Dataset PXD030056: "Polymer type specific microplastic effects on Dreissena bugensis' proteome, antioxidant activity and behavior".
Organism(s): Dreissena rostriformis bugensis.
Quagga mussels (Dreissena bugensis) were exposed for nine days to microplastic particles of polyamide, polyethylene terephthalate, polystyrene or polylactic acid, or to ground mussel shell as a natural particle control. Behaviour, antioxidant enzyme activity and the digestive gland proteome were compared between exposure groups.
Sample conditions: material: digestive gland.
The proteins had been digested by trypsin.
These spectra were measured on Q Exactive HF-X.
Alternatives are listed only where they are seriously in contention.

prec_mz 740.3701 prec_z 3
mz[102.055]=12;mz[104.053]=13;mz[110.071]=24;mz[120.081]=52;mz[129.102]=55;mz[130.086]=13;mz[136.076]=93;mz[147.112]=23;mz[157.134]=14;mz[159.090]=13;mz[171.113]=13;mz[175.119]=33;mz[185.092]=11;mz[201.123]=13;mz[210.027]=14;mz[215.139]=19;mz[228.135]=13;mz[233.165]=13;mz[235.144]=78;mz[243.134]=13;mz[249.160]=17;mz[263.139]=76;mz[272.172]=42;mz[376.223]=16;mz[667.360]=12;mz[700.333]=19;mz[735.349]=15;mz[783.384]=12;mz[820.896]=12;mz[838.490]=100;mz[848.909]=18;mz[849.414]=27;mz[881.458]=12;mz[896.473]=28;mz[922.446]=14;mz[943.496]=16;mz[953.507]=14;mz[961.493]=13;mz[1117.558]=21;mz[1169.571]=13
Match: VYLFGGLANDSEDPKNNIPR (90%)
Modified residues: none | Formula: C98H151N27O32 | Intensity explained: 62% | Cleavages seen: 9 of 19 | From protein: Host cell factor Kelch-repeats domain-containing protein (DPMN_005634, A0A9D4MQ12) | Order taken from the database: V1-Y2, G5-L7, A8-D10, S11-E12, P14-I18
Fragment annotation:
* 175.119 = y_1
* 272.172 = y_2
* 838.490 = y_7
* 953.507 = y_8
* 1169.571 = y_10
* 735.349 = y_13++
* 848.909 = y_16++
* 922.446 = y_17++
* 263.139 = b_2
* 376.223 = b_3
* 783.384 = y_14-NH3++
* 235.144 = a_2
* 171.113 = int. GL
* 228.135 = int. NI
* 102.055 = imm E
* 120.081 = imm F
* 136.076 = imm Y
* 849.414 = y_16++ 13C